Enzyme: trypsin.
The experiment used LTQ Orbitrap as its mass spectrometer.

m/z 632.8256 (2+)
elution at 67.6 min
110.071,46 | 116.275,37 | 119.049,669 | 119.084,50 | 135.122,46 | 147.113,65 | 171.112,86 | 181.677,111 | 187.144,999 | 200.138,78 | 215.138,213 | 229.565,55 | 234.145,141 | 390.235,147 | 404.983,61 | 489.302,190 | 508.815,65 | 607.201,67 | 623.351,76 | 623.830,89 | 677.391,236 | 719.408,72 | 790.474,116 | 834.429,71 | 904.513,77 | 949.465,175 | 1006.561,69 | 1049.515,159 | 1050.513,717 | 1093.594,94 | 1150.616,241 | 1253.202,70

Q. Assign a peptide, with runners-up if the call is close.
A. TLTDN(+0.98)MVVGVSK 98%

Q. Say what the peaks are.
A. 147.113 [y1], 187.144 [a2], 215.138 [b2], 234.145 [y2], 390.235 [y4], 489.302 [y5], 719.408 [y7], 949.465 [y9], 1050.513 [y10]